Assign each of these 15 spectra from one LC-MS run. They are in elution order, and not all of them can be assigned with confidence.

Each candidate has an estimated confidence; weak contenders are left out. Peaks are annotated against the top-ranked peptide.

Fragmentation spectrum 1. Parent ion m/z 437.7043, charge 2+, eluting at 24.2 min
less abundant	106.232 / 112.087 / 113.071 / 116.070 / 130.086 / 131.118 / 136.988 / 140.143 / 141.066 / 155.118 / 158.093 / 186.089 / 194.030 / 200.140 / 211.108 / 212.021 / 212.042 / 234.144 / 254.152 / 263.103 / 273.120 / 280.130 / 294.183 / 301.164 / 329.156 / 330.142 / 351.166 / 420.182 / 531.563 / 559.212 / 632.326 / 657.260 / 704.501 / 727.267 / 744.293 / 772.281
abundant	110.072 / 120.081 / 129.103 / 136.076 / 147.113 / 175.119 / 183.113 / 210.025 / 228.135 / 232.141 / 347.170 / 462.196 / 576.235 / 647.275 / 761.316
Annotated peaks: {"232.14": "y2", "175.12": "y1", "647.28": "y6", "761.32": "y7", "347.17": "y3", "228.14": "b2", "576.24": "y5", "462.20": "y4", "158.09": "y1-17", "744.29": "y7-17", "211.11": "b2-17", "186.09": "internal NA", "559.21": "y5-17", "200.14": "a2", "112.09": "imm R-17", "330.14": "y3-17", "329.16": "y3-18"}
Best candidate: LNANDN[Deamidated]GR, high

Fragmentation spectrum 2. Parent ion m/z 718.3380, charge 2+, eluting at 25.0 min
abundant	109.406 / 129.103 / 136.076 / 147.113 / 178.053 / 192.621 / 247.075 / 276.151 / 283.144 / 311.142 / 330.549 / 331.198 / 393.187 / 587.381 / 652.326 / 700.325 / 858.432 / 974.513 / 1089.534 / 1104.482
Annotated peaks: {"247.08": "b2", "331.20": "y3", "1089.53": "y9", "129.10": "y1-18", "147.11": "y1", "587.38": "y5", "974.51": "y8", "1104.48": "b9", "652.33": "y11^2"}
Best candidate: MDVDEEEKKPSK with an M+1 precursor, fairly high

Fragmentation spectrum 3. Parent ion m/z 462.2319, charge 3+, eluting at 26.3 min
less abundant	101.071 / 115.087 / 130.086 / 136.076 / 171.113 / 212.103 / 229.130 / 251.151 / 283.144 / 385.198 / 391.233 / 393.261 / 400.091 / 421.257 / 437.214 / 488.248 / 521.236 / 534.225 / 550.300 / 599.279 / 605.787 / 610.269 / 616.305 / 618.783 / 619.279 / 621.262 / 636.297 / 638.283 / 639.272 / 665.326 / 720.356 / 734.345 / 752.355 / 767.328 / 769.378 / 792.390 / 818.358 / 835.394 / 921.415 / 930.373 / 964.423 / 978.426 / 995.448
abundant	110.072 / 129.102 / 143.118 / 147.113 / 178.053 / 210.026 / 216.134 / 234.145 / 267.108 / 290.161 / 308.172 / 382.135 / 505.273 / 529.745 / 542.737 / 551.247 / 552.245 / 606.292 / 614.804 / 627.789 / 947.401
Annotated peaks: {"234.15": "y2", "110.07": "imm H", "308.17": "internal GIH", "542.74": "y9-17^2", "129.10": "y1-18", "627.79": "y11-17^2", "505.27": "y4", "147.11": "y1", "947.40": "y8-17", "143.12": "a2", "216.13": "y2-18", "551.25": "y9^2", "382.14": "internal HED", "267.11": "internal HE", "171.11": "b2", "130.09": "y1-17", "599.28": "y10-17^2", "665.33": "b6", "437.21": "internal GIHE", "488.25": "y4-17", "251.15": "internal IH", "818.36": "y7-17", "752.36": "b7", "101.07": "imm Q", "421.26": "b4", "616.31": "y5-17", "734.35": "b7-18", "964.42": "y8", "636.30": "y11^2", "391.23": "y3", "720.36": "y6", "835.39": "y7", "550.30": "b5", "393.26": "a4"}
Best candidate: LGIHEDSQNR[Deamidated]SK, high

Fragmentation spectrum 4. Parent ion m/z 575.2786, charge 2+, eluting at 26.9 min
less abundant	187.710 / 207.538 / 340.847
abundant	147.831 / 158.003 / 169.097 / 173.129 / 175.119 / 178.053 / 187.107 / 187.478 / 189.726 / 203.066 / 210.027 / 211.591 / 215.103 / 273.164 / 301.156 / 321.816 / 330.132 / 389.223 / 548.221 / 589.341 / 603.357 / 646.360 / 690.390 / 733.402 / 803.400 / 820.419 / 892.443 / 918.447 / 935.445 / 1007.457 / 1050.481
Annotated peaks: {"646.36": "y6", "733.40": "y7", "215.10": "b2", "935.45": "y9", "1050.48": "y10", "187.11": "a2", "820.42": "y8", "175.12": "y1", "389.22": "y3", "589.34": "y5", "330.13": "b3", "803.40": "y8-17", "203.07": "internal DS"}
Best candidate: VDDSSGSIGR[Deamidated]R, fairly high

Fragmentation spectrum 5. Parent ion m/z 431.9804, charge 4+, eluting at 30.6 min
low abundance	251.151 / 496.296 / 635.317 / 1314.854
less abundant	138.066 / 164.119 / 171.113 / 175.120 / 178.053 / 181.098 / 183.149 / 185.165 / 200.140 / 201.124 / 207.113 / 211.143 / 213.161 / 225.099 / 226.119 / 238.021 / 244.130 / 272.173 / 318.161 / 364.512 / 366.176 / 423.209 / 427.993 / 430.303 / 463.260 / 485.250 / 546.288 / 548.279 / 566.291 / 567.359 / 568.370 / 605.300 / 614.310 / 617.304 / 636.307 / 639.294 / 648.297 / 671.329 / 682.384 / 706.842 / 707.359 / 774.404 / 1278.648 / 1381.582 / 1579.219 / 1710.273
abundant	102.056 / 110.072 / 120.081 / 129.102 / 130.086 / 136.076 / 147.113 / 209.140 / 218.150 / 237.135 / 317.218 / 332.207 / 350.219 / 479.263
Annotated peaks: {"110.07": "imm H", "129.10": "y1-18", "120.08": "imm F", "237.14": "b2", "209.14": "a2", "218.15": "y2", "147.11": "y1", "350.22": "b3", "332.21": "b3-18", "130.09": "y1-17", "317.22": "y3", "479.26": "b4", "102.06": "imm E", "682.38": "y6", "548.28": "b5-18", "185.17": "internal VI-28", "430.30": "y4", "366.18": "internal N[Deamidated]HI", "244.13": "internal DK", "648.30": "b11^2", "639.29": "b11-18^2", "566.29": "b5", "567.36": "y5", "171.11": "internal VA", "463.26": "y8^2", "213.16": "internal VI", "200.14": "y2-18", "318.16": "b6-18^2", "201.12": "y2-17", "635.32": "b6-18", "251.15": "internal HI"}
Best candidate: HVIESSFDKN[Deamidated]HIVAK, high

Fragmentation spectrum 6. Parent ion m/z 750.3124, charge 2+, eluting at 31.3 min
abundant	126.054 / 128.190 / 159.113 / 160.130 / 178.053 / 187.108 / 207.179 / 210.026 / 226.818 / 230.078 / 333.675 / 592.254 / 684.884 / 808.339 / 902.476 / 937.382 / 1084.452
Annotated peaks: {"159.11": "a2", "1084.45": "y9", "808.34": "y7", "187.11": "b2", "937.38": "y8"}
Best candidate: SVDNFESENDSEK, fairly high

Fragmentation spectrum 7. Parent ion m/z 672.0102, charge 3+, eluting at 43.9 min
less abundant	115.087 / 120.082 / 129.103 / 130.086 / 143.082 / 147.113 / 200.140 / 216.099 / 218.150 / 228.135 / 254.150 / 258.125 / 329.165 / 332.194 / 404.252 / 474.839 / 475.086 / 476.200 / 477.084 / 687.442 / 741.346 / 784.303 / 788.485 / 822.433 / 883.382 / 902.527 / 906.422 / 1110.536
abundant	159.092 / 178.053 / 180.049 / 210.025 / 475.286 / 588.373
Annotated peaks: {"159.09": "imm W", "588.37": "y6", "475.29": "y5", "115.09": "a2", "129.10": "y1-18", "687.44": "y7", "200.14": "y2-18", "143.08": "b2", "218.15": "y2", "147.11": "y1", "404.25": "y4", "788.49": "y8", "130.09": "y1-17", "329.17": "b3", "476.20": "b4"}
Best candidate: AAWM[Oxidation]ADHGVRN[Deamidated]TVLASVAK, fairly high

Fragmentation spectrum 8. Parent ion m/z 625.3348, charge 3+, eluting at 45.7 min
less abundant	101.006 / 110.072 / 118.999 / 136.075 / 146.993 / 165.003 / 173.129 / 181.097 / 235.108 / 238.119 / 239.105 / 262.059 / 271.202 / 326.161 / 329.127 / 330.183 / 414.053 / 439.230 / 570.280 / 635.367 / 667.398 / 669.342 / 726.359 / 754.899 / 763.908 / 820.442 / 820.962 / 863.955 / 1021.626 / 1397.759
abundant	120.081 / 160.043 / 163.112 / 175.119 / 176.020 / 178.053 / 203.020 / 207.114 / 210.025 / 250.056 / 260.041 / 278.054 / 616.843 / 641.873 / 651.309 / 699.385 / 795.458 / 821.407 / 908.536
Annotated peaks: {"120.08": "imm F", "795.46": "y6", "699.39": "y11^2", "207.11": "a2", "908.54": "y7", "641.87": "y10^2", "754.90": "y12-18^2", "667.40": "y5", "763.91": "y12^2", "1021.63": "y8", "820.44": "y13^2", "1397.76": "y11", "235.11": "b2", "863.96": "y14^2", "110.07": "imm H", "330.18": "b3-18"}
Best candidate: FSLEN[Deamidated]NFLLQHNIRK, fairly high

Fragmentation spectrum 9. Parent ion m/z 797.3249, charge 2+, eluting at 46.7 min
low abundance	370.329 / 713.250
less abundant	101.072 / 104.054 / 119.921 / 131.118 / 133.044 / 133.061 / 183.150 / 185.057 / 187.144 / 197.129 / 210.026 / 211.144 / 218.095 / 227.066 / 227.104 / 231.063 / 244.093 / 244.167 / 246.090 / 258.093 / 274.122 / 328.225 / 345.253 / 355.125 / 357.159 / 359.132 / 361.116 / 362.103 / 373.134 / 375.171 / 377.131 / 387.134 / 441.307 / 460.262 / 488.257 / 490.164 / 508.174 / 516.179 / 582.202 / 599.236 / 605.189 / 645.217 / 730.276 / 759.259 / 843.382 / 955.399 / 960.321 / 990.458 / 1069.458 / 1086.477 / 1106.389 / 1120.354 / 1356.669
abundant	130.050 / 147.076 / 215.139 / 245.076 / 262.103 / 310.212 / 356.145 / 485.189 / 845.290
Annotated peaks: {"147.08": "y1", "130.05": "y1-17", "310.21": "b3-18", "262.10": "y2", "485.19": "internal PEEE", "215.14": "b2", "356.15": "internal PEE", "245.08": "y2-17", "104.05": "imm M", "387.13": "internal C[Carbamidomethyl]PE", "244.09": "y2-18", "133.04": "imm C(cam)", "227.10": "internal PE", "488.26": "b4", "516.18": "internal C[Carbamidomethyl]PEE", "730.28": "internal PEEENM", "274.12": "internal IC[Carbamidomethyl]", "197.13": "b2-18", "377.13": "y3", "375.17": "internal TIC[Carbamidomethyl]", "328.23": "b3", "460.26": "a4", "231.06": "internal DD", "258.09": "internal C[Carbamidomethyl]P", "362.10": "internal MDD", "101.07": "imm Q", "246.09": "internal NM", "508.17": "y4", "355.13": "internal EEN-18", "357.16": "internal TIC[Carbamidomethyl]-18", "1106.39": "y9", "373.13": "internal EEN", "1069.46": "b9-17", "1086.48": "b9", "843.38": "b7", "187.14": "a2", "218.10": "internal NM-28", "605.19": "y5-17", "490.16": "y4-18", "361.12": "internal NMD"}
Best candidate: LTIC[Carbamidomethyl]PEEENMDDQ, high

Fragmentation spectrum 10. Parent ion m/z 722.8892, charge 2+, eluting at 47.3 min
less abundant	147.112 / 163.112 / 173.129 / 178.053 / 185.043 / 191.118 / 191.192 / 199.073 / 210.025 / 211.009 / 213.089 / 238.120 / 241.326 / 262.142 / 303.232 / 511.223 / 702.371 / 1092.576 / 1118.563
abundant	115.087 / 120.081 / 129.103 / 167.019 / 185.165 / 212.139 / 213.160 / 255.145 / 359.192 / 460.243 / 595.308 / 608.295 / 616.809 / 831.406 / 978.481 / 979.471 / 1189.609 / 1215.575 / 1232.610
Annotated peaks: {"978.48": "y8", "359.19": "y3", "185.17": "a2", "831.41": "y7", "120.08": "imm F", "460.24": "y4", "213.16": "b2", "129.10": "y1-18", "147.11": "y1", "262.14": "y2", "702.37": "y6"}
Best candidate: IVPRFEELTPDK with an M+1 precursor, fairly high

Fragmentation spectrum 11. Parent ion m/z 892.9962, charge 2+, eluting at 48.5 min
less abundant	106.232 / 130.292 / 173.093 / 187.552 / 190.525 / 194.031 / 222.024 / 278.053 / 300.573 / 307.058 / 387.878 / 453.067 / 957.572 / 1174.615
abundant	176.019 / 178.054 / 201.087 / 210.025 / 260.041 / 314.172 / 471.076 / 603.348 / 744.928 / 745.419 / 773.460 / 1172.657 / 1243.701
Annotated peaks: {"314.17": "b3", "201.09": "b2", "603.35": "y6", "773.46": "y8", "957.57": "y10", "173.09": "a2"}
Best candidate: AELARASQ[Deamidated]ALAVNISAAK, medium; or AELARASQALAVNISAAK with an M+1 precursor, very low
Deamidation and a 13C precursor both add about 1 Da.

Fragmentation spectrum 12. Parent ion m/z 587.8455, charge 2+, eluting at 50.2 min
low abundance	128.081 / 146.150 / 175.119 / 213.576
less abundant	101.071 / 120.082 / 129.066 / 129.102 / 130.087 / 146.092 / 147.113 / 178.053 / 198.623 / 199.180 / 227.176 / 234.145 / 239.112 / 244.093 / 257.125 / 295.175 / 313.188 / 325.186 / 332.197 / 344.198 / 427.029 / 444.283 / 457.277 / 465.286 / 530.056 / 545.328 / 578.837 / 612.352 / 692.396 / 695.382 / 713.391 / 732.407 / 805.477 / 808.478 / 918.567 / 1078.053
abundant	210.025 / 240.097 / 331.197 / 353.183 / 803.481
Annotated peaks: {"331.20": "y3", "353.18": "b3-17", "240.10": "b2-17", "692.40": "y6", "234.15": "y2", "239.11": "b2-18", "147.11": "y1", "545.33": "y5", "199.18": "internal LL-28", "918.57": "y8", "713.39": "b6-18", "130.09": "y1-17", "257.13": "b2", "578.84": "precursor-18^2", "120.08": "imm F", "129.10": "y1-18", "313.19": "y3-18", "227.18": "internal LL", "805.48": "y7", "101.07": "a1", "444.28": "y4", "612.35": "b5-18", "465.29": "b4-18"}
Best candidate: QQLLFTIPSK, high

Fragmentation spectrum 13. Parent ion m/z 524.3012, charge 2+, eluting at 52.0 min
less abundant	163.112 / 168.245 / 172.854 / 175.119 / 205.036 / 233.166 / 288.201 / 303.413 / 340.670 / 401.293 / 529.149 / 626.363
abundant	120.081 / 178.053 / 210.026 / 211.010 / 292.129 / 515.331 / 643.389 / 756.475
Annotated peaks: {"120.08": "imm F", "643.39": "y5", "756.48": "y6", "515.33": "y4", "292.13": "b3", "626.36": "y5-17", "175.12": "y1", "288.20": "y2"}
Best candidate: SGFLQNLIR, high

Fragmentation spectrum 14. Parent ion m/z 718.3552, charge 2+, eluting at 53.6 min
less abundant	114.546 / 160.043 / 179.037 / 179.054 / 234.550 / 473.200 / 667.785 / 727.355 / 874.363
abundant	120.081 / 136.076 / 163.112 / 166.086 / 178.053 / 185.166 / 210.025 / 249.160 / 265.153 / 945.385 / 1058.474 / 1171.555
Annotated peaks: {"1058.47": "b9", "945.39": "b8", "136.08": "imm Y", "166.09": "y1", "120.08": "imm F", "249.16": "a2", "265.15": "y2", "1171.56": "b10", "874.36": "b7", "473.20": "b8^2"}
Best candidate: YLANC[Carbamidomethyl]HDAIIVF, fairly high

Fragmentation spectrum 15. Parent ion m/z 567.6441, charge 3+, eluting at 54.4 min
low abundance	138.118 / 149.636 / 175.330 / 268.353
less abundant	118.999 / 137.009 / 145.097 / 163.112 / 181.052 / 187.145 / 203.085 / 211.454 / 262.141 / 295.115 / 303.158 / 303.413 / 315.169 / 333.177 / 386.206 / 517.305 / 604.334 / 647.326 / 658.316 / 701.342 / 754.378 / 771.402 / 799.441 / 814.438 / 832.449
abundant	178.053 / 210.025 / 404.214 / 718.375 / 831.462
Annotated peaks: {"718.38": "y7", "831.46": "y8", "404.21": "y4", "604.33": "y6", "262.14": "y2", "814.44": "y8-17", "517.31": "y5", "701.34": "y7-17", "145.10": "a2", "333.18": "y3", "315.17": "y3-18", "386.21": "y4-18"}
Best candidate: TAGRGVDLVLNSLAADK with an M+1 precursor, low; or TAGRGVDLVLN[Deamidated]SLAADK, low
Deamidation and a 13C precursor both add about 1 Da.

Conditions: Digestion was done with trypsin. The instrument was Q Exactive, and the fragmentation method was HCD.